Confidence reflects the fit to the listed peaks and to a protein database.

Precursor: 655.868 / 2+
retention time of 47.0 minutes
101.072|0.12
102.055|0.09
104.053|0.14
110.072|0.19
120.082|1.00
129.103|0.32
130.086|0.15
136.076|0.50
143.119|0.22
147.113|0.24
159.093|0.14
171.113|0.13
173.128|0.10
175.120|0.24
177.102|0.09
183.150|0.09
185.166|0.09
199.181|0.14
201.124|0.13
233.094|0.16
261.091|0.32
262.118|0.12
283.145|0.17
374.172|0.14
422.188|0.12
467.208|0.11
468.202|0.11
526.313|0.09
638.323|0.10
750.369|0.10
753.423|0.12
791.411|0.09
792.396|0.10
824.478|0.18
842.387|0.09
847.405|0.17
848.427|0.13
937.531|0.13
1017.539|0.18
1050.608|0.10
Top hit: MELLAH(cam)LLGEK
Est. probability: 50%
Not ruled out: MELLAHLLGE(cam)K (20%)
Ion assignments, taking the likeliest candidate: {"147.113": "y1", "753.423": "y6", "824.478": "y7", "937.531": "y8", "261.091": "b2", "374.172": "b3", "129.103": "y1-H2O", "130.086": "y1-NH3", "1017.539": "b9-H2O", "233.094": "a2", "102.055": "immonium E", "104.053": "immonium M", "110.072": "immonium H"}

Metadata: The sample is from Homo sapiens. Sample details: material: kidney biopsy, formalin-fixed paraffin-embedded; clinical group: focal segmental glomerulosclerosis (children). The protein sample was treated with trypsin for digestion. Instrument: Q Exactive HF; fragmentation: HCD.